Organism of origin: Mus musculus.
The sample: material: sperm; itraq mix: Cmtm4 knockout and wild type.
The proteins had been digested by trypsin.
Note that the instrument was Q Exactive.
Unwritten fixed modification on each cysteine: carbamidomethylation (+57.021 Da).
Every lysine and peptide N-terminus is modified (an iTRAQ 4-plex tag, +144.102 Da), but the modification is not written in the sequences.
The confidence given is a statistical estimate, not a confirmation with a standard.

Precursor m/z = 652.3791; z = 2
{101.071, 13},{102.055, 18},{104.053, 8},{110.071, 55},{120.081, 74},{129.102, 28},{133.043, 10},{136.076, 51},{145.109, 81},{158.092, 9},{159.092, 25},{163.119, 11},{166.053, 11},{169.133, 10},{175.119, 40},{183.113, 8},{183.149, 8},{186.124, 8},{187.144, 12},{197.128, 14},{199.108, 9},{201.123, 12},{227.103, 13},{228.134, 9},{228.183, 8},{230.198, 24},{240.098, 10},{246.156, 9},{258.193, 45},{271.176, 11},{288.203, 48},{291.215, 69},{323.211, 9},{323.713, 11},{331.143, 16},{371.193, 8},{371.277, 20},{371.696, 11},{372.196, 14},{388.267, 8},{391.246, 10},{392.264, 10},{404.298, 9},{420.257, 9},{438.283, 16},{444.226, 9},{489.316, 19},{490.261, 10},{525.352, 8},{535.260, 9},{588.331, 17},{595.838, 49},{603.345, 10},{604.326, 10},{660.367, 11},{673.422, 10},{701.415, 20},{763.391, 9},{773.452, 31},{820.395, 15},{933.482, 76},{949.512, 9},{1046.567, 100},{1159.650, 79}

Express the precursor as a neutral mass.
1302.744 Da; that is (m/z − 1.00728) times 2.

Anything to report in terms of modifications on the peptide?
Modifications to report: none.

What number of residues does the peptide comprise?
Residues: 10.

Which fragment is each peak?
288.203 is y2, 490.261 is y4, 603.345 is y5, 773.452 is y7, 933.482 is y8, 1046.567 is y9, 258.193 is b1, 371.277 is b2, 588.331 is b4, 701.415 is b5, 271.176 is y2-NH3, 230.198 is a1, 673.422 is a5, 331.143 is internal LCG, 444.226 is internal LCGL, 133.043 is C(cam) immonium, 145.109 is whole tag

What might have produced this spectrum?
LLCGLLSDRL
Assignment confidence: 99%

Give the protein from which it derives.
Macrophage migration inhibitory factor (Mif, P34884), residues 79 to 88.

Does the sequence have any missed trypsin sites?
Uncut after R9; total 1.